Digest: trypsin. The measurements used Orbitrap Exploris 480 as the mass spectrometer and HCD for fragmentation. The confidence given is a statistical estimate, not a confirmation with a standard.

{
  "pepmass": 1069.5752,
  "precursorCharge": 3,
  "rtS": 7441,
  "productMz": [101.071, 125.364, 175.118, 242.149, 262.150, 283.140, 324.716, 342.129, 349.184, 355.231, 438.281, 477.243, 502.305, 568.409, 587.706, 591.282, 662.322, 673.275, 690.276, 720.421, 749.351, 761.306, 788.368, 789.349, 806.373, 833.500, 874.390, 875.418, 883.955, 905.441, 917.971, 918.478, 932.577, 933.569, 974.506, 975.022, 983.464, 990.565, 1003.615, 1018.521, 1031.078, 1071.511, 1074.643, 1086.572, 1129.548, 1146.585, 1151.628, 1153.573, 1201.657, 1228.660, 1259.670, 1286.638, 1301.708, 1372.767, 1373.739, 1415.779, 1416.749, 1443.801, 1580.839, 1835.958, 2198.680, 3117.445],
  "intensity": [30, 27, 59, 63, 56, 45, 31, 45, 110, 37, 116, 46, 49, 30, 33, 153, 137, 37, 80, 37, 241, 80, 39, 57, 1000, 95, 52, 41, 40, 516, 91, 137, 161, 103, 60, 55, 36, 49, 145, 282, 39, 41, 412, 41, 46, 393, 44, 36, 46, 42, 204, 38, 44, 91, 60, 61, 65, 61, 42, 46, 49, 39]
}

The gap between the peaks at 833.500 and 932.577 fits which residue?
The distance between the peaks is 99.077, which fits the residue mass of valine (V), 99.068.

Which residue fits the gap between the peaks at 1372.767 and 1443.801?
A residue mass of 71.037, that of alanine (A), matches the observed gap of 71.034.

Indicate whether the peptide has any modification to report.
No modifications to list.

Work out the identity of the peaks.
y1+ = 175.118, y2+ = 262.150, y3+ = 349.184, y4+ = 477.243, y5+ = 591.282, y6+ = 662.322, y7+ = 749.351, y8+ = 806.373, y9+ = 905.441, y10+ = 1018.521, y11+ = 1146.585, y12+ = 1259.670, y13+ = 1372.767, y14+ = 1443.801, b4+ = 438.281, b7+ = 720.421, b8+ = 833.500, b9+ = 932.577, b10+ = 1003.615, b10++ = 502.305, b11+ = 1074.643, b14+ = 1415.779, b18++ = 917.971, b19++ = 974.506, b20++ = 1031.078, b22++ = 1151.628, y8-H2O+ = 788.368, y8-NH3+ = 789.349, y11-NH3+ = 1129.548, b21-NH3++ = 1086.572, internal LQ = 242.149, internal PAN = 283.140, internal PED = 342.129, internal LLQ = 355.231, internal PEDYGQ = 690.276, imm Q = 101.071, b18++ isotope = 918.478

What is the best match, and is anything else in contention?
RAPLPANLVAAPEDYGQALLQLVGSANQSSR [highly likely, 90%]

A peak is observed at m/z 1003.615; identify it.
m/z 1003.615 is labelled b10+, which refers to the first 10 residues (RAPLPANLVA), charge 1+.